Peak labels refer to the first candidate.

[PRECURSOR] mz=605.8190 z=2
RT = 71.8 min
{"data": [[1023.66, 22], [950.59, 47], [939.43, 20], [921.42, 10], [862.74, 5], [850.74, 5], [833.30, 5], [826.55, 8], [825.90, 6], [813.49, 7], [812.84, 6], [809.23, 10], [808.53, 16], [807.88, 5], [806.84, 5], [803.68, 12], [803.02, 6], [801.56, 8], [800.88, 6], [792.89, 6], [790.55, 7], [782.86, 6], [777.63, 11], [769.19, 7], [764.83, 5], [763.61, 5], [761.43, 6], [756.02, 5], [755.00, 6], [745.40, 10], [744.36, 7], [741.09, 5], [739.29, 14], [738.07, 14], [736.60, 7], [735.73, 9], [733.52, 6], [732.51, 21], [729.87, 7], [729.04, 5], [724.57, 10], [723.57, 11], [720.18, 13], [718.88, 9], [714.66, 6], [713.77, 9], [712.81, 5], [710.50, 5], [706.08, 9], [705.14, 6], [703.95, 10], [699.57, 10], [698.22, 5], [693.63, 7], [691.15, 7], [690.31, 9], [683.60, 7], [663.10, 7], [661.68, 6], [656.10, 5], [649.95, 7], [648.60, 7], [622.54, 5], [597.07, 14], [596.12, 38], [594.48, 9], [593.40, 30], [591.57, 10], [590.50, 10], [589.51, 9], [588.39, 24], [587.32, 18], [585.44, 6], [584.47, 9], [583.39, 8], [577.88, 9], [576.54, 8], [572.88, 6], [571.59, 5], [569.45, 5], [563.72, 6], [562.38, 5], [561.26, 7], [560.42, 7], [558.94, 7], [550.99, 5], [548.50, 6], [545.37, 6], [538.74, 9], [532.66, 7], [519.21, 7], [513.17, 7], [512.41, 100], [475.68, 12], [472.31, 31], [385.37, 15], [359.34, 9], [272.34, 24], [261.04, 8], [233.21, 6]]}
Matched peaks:
mz,ion
272.34,y(2)
385.37,y(3)
472.31,y(4)
732.51,y(6)
803.68,y(7)
950.59,y(8)
261.04,b(2)
739.29,b(6)
826.55,b(7)
939.43,b(8)
590.50,b(5)-18
808.53,b(7)-18
921.42,b(8)-18
233.21,a(2)
733.52,y(6) iso1
What it could be:
  FIFAEMSLPR	0.50
  FLFAEMSLPR	0.50
Measured neutral mass: 1209.623 Da

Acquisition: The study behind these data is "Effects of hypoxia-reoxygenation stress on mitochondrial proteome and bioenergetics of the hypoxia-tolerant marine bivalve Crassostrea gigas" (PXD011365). Species of origin: Magallana gigas. Sample details: material: gill mitochondria. Proteins were subjected to digestion with trypsin. Acquired with CID fragmentation. Fragment masses are of low resolution, good to about 0.5 m/z.